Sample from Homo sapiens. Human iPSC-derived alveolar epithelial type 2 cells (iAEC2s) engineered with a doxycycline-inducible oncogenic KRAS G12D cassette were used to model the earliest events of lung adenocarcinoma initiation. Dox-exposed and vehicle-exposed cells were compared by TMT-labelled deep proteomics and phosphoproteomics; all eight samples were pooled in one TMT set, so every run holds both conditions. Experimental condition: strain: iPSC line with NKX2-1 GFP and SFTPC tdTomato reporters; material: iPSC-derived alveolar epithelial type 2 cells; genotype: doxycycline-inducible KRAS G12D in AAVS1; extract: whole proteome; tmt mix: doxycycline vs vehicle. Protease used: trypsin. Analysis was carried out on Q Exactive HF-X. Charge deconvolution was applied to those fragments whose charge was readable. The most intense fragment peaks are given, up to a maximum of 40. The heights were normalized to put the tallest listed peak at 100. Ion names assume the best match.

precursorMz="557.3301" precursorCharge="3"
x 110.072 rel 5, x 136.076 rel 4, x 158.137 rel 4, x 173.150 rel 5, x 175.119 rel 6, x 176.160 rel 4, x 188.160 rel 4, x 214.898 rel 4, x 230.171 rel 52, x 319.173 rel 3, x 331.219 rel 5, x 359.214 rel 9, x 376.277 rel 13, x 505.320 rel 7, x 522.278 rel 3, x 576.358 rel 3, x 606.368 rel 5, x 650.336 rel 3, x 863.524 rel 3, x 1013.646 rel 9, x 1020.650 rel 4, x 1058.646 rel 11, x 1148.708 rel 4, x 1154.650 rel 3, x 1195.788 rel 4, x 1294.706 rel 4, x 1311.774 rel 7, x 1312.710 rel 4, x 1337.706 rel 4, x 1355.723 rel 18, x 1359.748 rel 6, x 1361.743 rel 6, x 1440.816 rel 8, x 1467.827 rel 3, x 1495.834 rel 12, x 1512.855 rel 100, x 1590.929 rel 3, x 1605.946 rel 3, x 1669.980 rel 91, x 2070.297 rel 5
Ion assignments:
- 376.28: y1
- 505.32: y2
- 606.37: y3
- 1020.65: y5
- 1148.71: y6
- 1311.77: y7
- 359.21: b1
- 522.28: b2
- 650.34: b3
- 1294.71: b7
- 331.22: a1
- 1669.98: p
- 136.08: Imm-Y
- 230.17: intact tag
Best match: (+229.16)-EYQGK(+229.16)TEK(+229.16) - 99%
Chemical formula: C66[13C]12H127N14[15N]3O22
Share of listed intensity explained: 47%
Cleavages seen: 6 of 7
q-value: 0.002
Taxon: Homo sapiens
Observed mass: 1668.968 Da
Cleavage: one end was not made by the enzyme
Stretches of unproven order: G4-K5